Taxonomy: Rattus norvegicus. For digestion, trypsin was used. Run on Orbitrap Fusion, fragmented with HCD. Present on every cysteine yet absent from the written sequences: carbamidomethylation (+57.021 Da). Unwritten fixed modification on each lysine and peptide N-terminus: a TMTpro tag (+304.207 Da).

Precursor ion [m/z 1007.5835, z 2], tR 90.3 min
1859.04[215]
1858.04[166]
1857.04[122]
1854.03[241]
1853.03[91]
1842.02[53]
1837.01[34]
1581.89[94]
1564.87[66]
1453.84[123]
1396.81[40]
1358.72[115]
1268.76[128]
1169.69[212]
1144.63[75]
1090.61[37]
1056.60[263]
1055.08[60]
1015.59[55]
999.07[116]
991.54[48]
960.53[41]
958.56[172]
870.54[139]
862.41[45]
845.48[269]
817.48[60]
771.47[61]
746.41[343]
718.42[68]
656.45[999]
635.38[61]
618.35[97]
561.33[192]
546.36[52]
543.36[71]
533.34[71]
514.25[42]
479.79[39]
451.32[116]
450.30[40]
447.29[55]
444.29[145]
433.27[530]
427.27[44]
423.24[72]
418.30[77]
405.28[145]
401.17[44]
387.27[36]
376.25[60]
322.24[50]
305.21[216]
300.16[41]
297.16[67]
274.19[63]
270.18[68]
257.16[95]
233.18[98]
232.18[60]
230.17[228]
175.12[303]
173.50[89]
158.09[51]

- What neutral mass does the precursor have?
  Neutral mass: 2013.152 Da; formula: (m/z − 1.00728) × 2.

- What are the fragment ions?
  y1 +R: 175.12
y2 +V: 274.19
y3 +I: 387.27
y4 +G: 444.29
y5 +V: 543.36
y6 +L: 656.45
y7 +D: 771.47
y8 +V: 870.54
y10 +GE: 1056.60
y11 +L: 1169.69
y12 +V: 1268.76
y13 +Q: 1396.81
y14 +G: 1453.84
y15 +Q: 1581.89
b1 +Q: 433.27
b2 +Q: 561.33
b3 +G: 618.35
b4 +Q: 746.41
b5 +V: 845.48
b6 +L: 958.56
b7 +G: 1015.59
b8 +E: 1144.63
b10 +VD: 1358.72
y1-NH3: 158.09
y2-NH3: 257.16
y4-NH3: 427.27
y14-H2O++: 718.42
y15-NH3: 1564.87
a1: 405.28
a2: 533.34
a5: 817.48
prec-NH3++: 999.07
internal VLG: 270.18
internal LGE: 300.16
internal GEVD: 401.17
tag ion: 305.21

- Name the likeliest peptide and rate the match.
  - QQGQVLGEVDLVGIVR | 99%

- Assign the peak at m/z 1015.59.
  m/z 1015.59 is identified as b7, representing the first 7 residues (QQGQVLG), charge 1+.